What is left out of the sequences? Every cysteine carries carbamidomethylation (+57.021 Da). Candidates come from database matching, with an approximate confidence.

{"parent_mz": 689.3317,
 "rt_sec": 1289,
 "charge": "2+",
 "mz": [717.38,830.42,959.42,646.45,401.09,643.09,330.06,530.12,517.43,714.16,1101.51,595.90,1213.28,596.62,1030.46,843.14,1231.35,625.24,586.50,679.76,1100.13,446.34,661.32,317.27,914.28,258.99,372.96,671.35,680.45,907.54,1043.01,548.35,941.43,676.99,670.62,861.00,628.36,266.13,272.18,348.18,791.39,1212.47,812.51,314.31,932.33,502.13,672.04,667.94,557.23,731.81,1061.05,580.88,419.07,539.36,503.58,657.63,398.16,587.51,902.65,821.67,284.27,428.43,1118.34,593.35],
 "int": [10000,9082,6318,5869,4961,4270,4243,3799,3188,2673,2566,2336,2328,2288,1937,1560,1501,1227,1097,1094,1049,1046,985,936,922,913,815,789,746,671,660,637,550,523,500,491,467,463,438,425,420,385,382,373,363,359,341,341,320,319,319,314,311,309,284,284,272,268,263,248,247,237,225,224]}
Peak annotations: [(258.99, "b2-H2O"), (317.27, "y3"), (330.06, "b3-H2O"), (348.18, "b3"), (401.09, "b4-H2O"), (419.07, "b4"), (446.34, "y4"), (517.43, "y5"), (530.12, "b5-H2O"), (548.35, "b5"), (625.24, "y12^2+"), (628.36, "y6-H2O"), (646.45, "y6"), (661.32, "b6"), (680.45, "precursor-H2O^2+"), (714.16, "b7-H2O"), (717.38, "y7"), (812.51, "y8-H2O"), (830.42, "y8"), (914.28, "b9-H2O"), (932.33, "b9"), (941.43, "y9-H2O"), (959.42, "y9"), (1030.46, "y10"), (1101.51, "y11"), (1118.34, "b11"), (1231.35, "b12")]
Potential peptides: {"EM(ox)AAELAEAEGIK": "almost certain"}
PTMs: oxidation on M2
Formula: C57H96N14O23S
Monoisotopic mass: 1376.6493 Da
Backbone bonds with an ion: 12 of 12
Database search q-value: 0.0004
From protein: phosphoenolpyruvate--glycerone phosphotransferase (dhaK_1, A0A1F2PKU9)
Protein positions: 114-126
Protein's organism: Acetobacterium wieringae
Precursor neutral mass: 1376.649 Da
Termini: one end was not made by the enzyme
Order taken from the database: none

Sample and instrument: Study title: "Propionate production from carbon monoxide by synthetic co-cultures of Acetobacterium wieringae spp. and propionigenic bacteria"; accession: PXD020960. Species listed for the study: Acetobacterium wieringae and Anaerotignum neopropionicum DSM 3847. The study asks how a synthetic co-culture of the carboxydotrophic acetogen Acetobacterium wieringae strain JM and the propionigenic Anaerotignum neopropionicum converts carbon monoxide into propionate. Co-cultures grown on CO with acetate were sampled for proteomics at the acetogenic phase (day 4) and at later propionigenic phases (days 11 and 15); gel lanes were cut into slices and measured separately. Recorded for this sample: strain: Acetobacterium wieringae strain JM + Anaerotignum neopropionicum DSM 3847; material: cell pellet; treatment: carbon monoxide with 20 mM acetate; medium: basal medium with 1 mM formate, 0.1 g/L yeast extract, 20 mM acetate, CO/N2/CO2 (50:30:20) headspace; time: day 4; extract: SDS lysate, in-gel trypsin digest; fraction: gel slice 2. Enzymatic digestion was performed using trypsin. Setup: LTQ Orbitrap, CID. Expect fragment mass errors of up to 0.5 m/z.